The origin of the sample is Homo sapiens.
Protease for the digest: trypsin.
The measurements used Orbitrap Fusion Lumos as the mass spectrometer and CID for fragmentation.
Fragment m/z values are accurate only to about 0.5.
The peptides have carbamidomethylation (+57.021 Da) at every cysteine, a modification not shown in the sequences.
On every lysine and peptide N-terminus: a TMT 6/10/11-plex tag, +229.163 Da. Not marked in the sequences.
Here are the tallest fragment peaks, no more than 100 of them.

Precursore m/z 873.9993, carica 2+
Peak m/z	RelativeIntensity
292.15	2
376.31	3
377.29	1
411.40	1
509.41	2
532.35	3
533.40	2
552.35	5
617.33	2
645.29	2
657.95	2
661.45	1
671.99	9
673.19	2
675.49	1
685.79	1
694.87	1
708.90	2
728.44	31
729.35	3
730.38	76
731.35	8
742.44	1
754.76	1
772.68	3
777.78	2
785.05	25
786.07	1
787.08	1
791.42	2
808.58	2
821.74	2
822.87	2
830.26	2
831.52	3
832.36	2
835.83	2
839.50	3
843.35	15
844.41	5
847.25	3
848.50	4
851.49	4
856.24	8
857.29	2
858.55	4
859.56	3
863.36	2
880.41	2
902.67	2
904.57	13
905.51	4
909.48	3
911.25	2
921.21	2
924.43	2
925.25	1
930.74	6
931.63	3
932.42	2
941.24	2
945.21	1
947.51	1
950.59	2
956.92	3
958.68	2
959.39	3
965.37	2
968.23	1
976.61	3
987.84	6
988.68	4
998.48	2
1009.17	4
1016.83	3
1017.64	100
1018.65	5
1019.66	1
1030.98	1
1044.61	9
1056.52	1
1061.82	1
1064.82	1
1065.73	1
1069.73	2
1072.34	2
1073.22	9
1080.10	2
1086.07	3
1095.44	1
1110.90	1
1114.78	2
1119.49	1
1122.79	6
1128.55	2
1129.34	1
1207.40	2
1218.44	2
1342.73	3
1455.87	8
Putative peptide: EFITALIPEVILC 0.99
Calculated monoisotopic mass: 1745.9840 Da; Precursor error: +0.0 ppm; Explained intensity: 47%; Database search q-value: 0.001; Protein: RRP12-like protein (RRP12, Q5JTH9); Protein's organism: Homo sapiens; Peptide ends: one end was not made by the enzyme
Peak annotations:
* 730.38 = y6
* 731.35 = y6+i
* 791.42 = b5
* 843.35 = y7
* 844.41 = y7+i
* 904.57 = b6
* 905.51 = b6+i
* 1017.64 = b7
* 1018.65 = b7+i
* 1128.55 = y10
* 1342.73 = b10
* 1455.87 = b11